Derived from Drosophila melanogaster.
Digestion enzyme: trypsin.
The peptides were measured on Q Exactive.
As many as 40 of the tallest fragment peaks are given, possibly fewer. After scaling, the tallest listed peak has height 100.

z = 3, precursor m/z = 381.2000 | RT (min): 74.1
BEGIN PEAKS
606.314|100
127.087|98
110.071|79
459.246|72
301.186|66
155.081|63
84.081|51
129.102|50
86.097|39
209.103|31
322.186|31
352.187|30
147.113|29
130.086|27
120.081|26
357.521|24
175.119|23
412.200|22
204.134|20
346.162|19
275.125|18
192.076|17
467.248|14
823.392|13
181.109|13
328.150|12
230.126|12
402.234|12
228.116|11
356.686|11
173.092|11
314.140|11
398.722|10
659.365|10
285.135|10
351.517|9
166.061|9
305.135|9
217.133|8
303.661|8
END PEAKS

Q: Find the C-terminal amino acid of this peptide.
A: Lysine [K].

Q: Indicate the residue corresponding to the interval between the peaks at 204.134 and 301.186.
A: Gap 97.052: proline (P), residue mass 97.053.

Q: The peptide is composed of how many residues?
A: It contains 11 residues.

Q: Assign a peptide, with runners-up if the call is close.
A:
1. AHHHGSLTPGK, almost certain, 99%

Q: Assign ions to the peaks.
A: 84.081 [immonium K-NH3]; 86.097 [immonium L/I]; 110.071 [immonium H]; 129.102 [y(1)-H2O]; 130.086 [y(1)-NH3]; 147.113 [y(1)]; 181.109 [a(2)]; 204.134 [y(2)]; 209.103 [b(2)]; 301.186 [y(3)]; 305.135 [b(6)-H2O 2+]; 314.140 [b(6) 2+]; 328.150 [b(3)-H2O]; 346.162 [b(3)]; 357.521 [y(10) 3+]; 398.722 [y(8) 2+]; 402.234 [y(4)]; 412.200 [b(8)-H2O 2+]; 467.248 [y(9) 2+]; 659.365 [y(7)]; 823.392 [b(8)-H2O]